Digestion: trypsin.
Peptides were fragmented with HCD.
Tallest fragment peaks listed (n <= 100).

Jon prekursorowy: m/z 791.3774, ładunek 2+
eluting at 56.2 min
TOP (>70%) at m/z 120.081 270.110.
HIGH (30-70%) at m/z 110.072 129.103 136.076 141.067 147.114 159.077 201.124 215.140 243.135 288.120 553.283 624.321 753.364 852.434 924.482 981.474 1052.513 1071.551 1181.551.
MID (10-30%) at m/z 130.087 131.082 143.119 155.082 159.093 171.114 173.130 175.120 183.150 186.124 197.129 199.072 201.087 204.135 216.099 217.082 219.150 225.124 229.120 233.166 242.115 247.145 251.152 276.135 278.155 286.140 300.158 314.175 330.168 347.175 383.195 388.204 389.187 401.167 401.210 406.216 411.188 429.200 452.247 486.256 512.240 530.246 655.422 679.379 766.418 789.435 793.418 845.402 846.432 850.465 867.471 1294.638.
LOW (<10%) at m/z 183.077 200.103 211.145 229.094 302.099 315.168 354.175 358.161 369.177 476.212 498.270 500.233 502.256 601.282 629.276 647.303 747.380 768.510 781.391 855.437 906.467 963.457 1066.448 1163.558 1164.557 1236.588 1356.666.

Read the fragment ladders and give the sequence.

The precursor ion (m/z 791.3774, charge 2+) has a neutral mass of 1580.740 Da.

Beginning at water plus a proton (19.018), read the y ions from the C-terminus:
y1 147.114: +128.096 = K
y2 278.155: +131.041 = M
y3 406.216: +128.061 = Q
y4 553.283: +147.067 = F
y5 624.321: +71.038 = A
y6 753.364: +129.043 = E
y7 852.434: +99.070 = V
y8 981.474: +129.040 = E
y9 1052.513: +71.039 = A
y10 1181.551: +129.038 = E
y11 1294.638: +113.087 = L/I
Difference between MH+ and the last y ion: 287.11 = perhaps T + W (order unknown)

From the N-terminus, the b series, with one proton (1.007) as its origin:
b2 159.077: +158.070 = perhaps A + S, or G + T (order unknown)
b3 288.120: +129.043 = E
b4 401.210: +113.090 = L/I
b5 530.246: +129.036 = E
b6 601.282: +71.036 = A

So far the sequence reads [gap 158.070]ELEAEVEAFQMK, with masses in place of the unread parts. Any L could be I.

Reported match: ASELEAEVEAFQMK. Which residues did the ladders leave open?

- AS: calculated 158.069, observed 158.070
The whole peptide comes to 1580.739 Da, against 1580.740 measured.

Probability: 0.99
Peak annotations: 120.081 imm F; 129.103 y1-H2O; 130.087 y1-NH3; 131.082 a2; 141.067 b2-H2O; 147.114 y1; 159.077 b2; 183.077 internal EA-H2O; 199.072 internal SE-H2O; 201.087 internal EA; 201.124 internal EV-CO; 215.140 internal EL-CO; 217.082 internal SE; 225.124 internal EL-H2O; 229.120 internal EV; 243.135 internal EL; 270.110 b3-H2O; 276.135 internal FQ; 278.155 y2; 288.120 b3; 300.158 internal AEV; 314.175 internal LEA; 330.168 internal SEL; 347.175 internal AFQ; 358.161 internal EVE; 383.195 b4-H2O; 388.204 y3-H2O; 389.187 y3-NH3; 401.210 b4; 406.216 y3; 429.200 internal EAEV; 502.256 a5; 512.240 b5-H2O; 530.246 b5; 553.283 y4; 601.282 b6; 624.321 y5; 753.364 y6; 852.434 y7; 963.457 y8-H2O; 981.474 y8; 1052.513 y9; 1181.551 y10; 1294.638 y11